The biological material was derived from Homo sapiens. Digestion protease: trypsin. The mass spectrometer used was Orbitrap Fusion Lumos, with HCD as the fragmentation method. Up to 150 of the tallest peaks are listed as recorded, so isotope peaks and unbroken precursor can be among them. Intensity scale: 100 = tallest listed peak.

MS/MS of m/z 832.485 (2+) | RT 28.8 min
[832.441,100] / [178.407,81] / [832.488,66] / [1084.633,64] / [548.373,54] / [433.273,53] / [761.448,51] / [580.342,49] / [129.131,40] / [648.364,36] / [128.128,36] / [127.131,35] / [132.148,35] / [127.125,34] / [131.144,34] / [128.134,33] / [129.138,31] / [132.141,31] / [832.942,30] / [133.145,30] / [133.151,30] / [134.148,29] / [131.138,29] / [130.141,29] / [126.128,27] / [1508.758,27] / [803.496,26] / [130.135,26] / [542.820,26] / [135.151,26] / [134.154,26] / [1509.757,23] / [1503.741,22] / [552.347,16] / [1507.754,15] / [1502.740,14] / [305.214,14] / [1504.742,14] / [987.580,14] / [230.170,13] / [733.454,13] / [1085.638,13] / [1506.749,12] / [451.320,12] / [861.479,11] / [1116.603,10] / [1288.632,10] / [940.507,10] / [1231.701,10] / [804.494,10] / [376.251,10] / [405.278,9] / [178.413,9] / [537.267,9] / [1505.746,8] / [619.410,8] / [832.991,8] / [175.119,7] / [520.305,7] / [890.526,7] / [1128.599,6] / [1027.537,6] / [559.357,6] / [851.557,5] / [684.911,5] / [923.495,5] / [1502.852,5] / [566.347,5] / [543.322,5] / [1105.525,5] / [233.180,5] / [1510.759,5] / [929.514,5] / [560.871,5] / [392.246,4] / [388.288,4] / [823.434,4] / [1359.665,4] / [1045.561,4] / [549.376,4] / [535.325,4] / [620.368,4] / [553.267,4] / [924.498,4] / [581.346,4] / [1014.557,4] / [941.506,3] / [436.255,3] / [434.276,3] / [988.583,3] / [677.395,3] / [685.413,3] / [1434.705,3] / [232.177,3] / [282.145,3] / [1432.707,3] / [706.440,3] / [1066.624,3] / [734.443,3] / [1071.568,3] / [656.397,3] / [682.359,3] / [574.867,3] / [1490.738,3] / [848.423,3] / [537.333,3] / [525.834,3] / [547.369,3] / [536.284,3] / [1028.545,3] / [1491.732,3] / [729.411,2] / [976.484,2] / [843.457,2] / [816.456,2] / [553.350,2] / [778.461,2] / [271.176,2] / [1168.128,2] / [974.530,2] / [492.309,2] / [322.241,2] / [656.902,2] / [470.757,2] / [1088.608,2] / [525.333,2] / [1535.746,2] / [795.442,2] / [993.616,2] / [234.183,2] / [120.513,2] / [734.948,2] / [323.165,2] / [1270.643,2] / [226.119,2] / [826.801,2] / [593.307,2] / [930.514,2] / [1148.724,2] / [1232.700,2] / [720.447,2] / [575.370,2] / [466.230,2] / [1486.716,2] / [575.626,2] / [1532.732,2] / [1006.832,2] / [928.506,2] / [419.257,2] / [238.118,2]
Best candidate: [TMTpro]-QFPPSPSAPK[TMTpro] (confidence 0.99)
Mods: a TMTpro tag on the N-terminus and a TMTpro tag on K10; Formula: C65[13C]14H124N14[15N]4O20; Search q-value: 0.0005; Source protein: Peroxisomal membrane protein PEX14 (PEX14, O75381); Position in protein: 228-237; Precursor neutral mass: 1662.955 Da; Order taken from the database: none
Assigned peaks:
| m/z | ion |
|---|---|
| 451.320 | y1 |
| 548.373 | y2 |
| 619.410 | y3 |
| 706.440 | y4 |
| 803.496 | y5 |
| 890.526 | y6 |
| 987.580 | y7 |
| 1084.633 | y8 |
| 542.820 | y8 2+ |
| 1231.701 | y9 |
| 433.273 | b1 |
| 580.342 | b2 |
| 677.395 | b3 |
| 861.479 | b5 |
| 1045.561 | b7 |
| 1116.603 | b8 |
| 1066.624 | y8-H2O |
| 405.278 | a1 |
| 552.347 | a2 |
| 1088.608 | a8 |
| 832.488 | p 2+ |
| 282.145 | PPS internal |
| 466.230 | PPSPS internal |
| 537.267 | PPSPSA internal |
| 305.214 | intact tag |
| 126.128 | tag reporter |
| 127.125 | tag reporter |
| 127.131 | tag reporter |
| 128.128 | tag reporter |
| 128.134 | tag reporter |
| 129.131 | tag reporter |
| 129.138 | tag reporter |
| 130.135 | tag reporter |
| 130.141 | tag reporter |
| 131.138 | tag reporter |
| 131.144 | tag reporter |
| 132.141 | tag reporter |
| 132.148 | tag reporter |
| 133.145 | tag reporter |
| 133.151 | tag reporter |
| 134.148 | tag reporter |
| 134.154 | tag reporter |
| 135.151 | tag reporter |
| 434.276 | b1 iso1 |
| 543.322 | y8 2+ iso1 |
| 549.376 | y2 iso1 |
| 553.350 | a2 iso1 |
| 581.346 | b2 iso1 |
| 804.494 | y5 iso1 |
| 832.991 | p 2+ iso1 |
| 988.583 | y7 iso1 |
| 1085.638 | y8 iso1 |
| 1232.700 | y9 iso1 |
Probably mixed in: [TMTpro]-NK[TMTpro]PTVYGVSPNYDK[TMTpro], 3+, precursor 832.14. Ions: y2 566.347, y3 729.411, y4 843.457, b2 851.557, y5 940.507, y6 1027.537, b5 1148.724